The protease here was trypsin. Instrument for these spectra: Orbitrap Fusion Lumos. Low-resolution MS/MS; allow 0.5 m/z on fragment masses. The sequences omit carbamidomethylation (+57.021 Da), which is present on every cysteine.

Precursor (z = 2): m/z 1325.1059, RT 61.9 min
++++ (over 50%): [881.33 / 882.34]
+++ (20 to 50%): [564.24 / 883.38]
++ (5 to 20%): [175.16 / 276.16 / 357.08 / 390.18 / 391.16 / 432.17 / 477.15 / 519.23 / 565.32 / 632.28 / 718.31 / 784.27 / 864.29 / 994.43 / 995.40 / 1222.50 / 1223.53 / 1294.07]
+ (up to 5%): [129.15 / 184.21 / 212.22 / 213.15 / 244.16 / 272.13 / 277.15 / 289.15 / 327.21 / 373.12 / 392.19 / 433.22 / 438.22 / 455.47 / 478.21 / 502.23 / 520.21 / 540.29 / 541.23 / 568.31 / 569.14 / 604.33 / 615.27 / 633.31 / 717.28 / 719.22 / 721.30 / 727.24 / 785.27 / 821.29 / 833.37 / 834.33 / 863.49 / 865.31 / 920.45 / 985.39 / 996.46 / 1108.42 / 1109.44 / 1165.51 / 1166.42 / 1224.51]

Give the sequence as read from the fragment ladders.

Since the precursor at m/z 1325.1059 has charge 2+, its neutral mass is 2648.197 Da.

Reading the y ions from the C-terminus, with water plus a proton (19.018) as the start:
y1 175.16: +156.14 = R
y2 289.15: +113.99 = N
y3 390.18: +101.03 = T
y4 477.15: +86.97 = S
y5 564.24: +87.09 = S
y6 727.24: +163.00 = Y
y7 784.27: +57.03 = G
y8 881.33: +97.06 = P
y9 994.43: +113.10 = L/I
y10 1108.42: +113.99 = N
y11 1165.51: +57.09 = G
y12 1222.50: +56.99 = G
Whole peptide (MH+) minus the last y ion: 1426.70 = an unresolved gap

With a proton (1.007) as the starting point, the b ladder from the N-terminus reads:
b2 276.16: +275.15 = a gap that may be C(+57.02) + D, or F + K/Q, or K/Q + M(+15.99) (this step gives no order)
b3 391.16: +115.00 = D
b4 519.23: +128.07 = K/Q
b5 632.28: +113.05 = L/I
b7 833.37: +201.09 = a gap that may be N + S (this step gives no order)
b8 920.45: +87.08 = S

Across the two ladders, b 920.45 to the complement of y 1222.50: 507.26 = an unresolved gap

What the steps support is <gap 275.15>D(K/Q)L<gap 201.09>S<gap 507.26>GGNLPGYSSTNR; they leave the rest open. Read L as L or I.

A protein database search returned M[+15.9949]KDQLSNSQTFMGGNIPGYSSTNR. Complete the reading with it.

275.15 = M[+15.9949]K (calculated 275.130)
201.09 = SN (calculated 201.075)
507.26 = QTFM (calculated 507.215)
Its calculated mass is 2648.196 Da, and the precursor gives 2648.197.

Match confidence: 99%
Interpreted peaks:
y1: 175.16
y2-NH3: 272.13
b2: 276.16
y2: 289.15
y3: 390.18
b3: 391.16
b3 isotope: 392.19
y4: 477.15
y4 isotope: 478.21
b4-NH3: 502.23
b4: 519.23
y5: 564.24
y5 isotope: 565.32
a5: 604.33
b5-NH3: 615.27
b5: 632.28
b5 isotope: 633.31
y6: 727.24
y7: 784.27
b7: 833.37
y8-NH3: 864.29
y8: 881.33
b8: 920.45
y9: 994.43
y10: 1108.42
y11: 1165.51
y12: 1222.50
y12 isotope: 1223.53